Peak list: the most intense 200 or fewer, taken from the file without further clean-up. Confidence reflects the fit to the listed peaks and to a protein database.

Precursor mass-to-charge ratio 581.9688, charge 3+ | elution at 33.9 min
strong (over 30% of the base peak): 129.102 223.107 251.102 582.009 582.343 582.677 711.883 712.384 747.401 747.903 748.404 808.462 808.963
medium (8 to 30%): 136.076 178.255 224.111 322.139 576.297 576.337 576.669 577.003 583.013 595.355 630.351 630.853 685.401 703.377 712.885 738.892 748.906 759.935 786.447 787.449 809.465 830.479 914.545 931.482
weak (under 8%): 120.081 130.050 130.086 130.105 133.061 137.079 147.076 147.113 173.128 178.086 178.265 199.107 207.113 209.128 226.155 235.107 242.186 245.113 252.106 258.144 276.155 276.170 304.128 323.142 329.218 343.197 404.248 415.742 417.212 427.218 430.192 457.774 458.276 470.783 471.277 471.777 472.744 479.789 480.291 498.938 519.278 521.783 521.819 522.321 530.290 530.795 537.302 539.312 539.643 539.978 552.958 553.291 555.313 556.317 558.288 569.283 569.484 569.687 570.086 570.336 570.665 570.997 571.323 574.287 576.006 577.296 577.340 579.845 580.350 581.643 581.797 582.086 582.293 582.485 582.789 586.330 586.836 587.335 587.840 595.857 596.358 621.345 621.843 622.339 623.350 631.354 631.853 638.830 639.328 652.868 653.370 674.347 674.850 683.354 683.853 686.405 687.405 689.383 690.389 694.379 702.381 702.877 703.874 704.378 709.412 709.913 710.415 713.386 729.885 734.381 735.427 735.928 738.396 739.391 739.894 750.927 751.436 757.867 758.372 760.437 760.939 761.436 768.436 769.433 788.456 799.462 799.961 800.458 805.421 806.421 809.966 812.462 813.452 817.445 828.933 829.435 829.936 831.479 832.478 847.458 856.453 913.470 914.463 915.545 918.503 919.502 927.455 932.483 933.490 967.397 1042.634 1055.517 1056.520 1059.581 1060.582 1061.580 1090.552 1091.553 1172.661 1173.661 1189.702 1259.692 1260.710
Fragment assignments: 223.107 a2, 747.401 y13^2, 747.903 y13^2+i, 711.883 y12^2, 251.102 b2, 748.404 y13^2+2i, 712.384 y12^2+i, 129.102 y1-H2O, 630.351 y11^2, 322.139 b3, 630.853 y11^2+i, 576.297 y5, 712.885 y12^2+2i, 738.892 y13-NH3^2, 931.482 y8, 136.076 Imm-Y, 224.111 a2+i, 748.906 y13^2+3i, 207.113 YA-CO internal, 739.391 y13-NH3^2+i, 689.383 y6, 738.396 y13-H2O^2, 932.483 y8+i, 404.248 y3, 631.354 y11^2+2i, 1059.581 y9, 530.290 y9^2, 252.106 b2+i, 235.107 YA internal, 621.843 y11-NH3^2, 1055.517 b9, 323.142 b3+i, 276.155 y2, 828.933 y14^2, 713.386 y12^2+3i, 829.435 y14^2+i, 147.113 y1, 739.894 y13-NH3^2+2i, 1060.582 y9+i, 530.795 y9^2+i, 1056.520 b9+i, 690.389 y6+i, 304.128 b3-H2O, 258.144 y2-H2O, 621.345 y11-H2O^2, 622.339 y11-NH3^2+i, 1172.661 y10, 1259.692 y11, 817.445 y7, 130.105 y1-H2O+i, 552.958 y14^3, 242.186 LK internal, 829.936 y14^2+2i, 558.288 y5-H2O, 430.192 GDKE internal, 553.291 y14^3+i, 631.853 y11^2+3i, 913.470 y8-H2O, 933.490 y8+2i, 130.086 y1-NH3, 914.463 y8-NH3, 1061.580 y9+2i, 519.278 y4, 1173.661 y10+i, 137.079 Imm-Y+i, 927.455 b8, 521.783 y9-NH3^2, 329.218 SLK internal
Possible identities:
* SYAYSLKNQIGDKEK (confidence 99%)
Mods: none
Formula: C77H122N20O26
Calculated monoisotopic mass: 1742.8839 Da
Explained intensity: 51%
Bond coverage: 14 of 14
Precursor neutral mass: 1742.885 Da
Order not shown by the fragments: none
Apparently also in the isolation window: KPTLDFKKTVSRPVQ (3+), giving 147.076 y1, 226.155 b2, 343.197 y3, 555.313 b5, 586.330 y5, 685.401 y6, 702.381 b6, 786.447 y7, 830.479 b7, 914.545 y8, 1042.634 y9, 1189.702 y10

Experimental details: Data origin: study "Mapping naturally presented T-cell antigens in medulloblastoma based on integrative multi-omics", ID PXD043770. The sample was obtained from Homo sapiens. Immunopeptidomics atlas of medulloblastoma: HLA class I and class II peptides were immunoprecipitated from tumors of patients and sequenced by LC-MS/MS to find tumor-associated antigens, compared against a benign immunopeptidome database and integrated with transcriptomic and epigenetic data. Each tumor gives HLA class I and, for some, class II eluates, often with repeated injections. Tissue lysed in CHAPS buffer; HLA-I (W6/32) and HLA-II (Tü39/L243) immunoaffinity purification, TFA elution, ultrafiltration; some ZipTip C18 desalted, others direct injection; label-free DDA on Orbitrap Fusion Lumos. Recorded for this sample: material: brain tumor tissue; clinical group: medulloblastoma; extract: HLA class II immunoprecipitation (Tü39 and L243). The analysis was done without digesting the sample with a protease. Acquisition details: instrument Orbitrap Fusion Lumos, fragmentation HCD.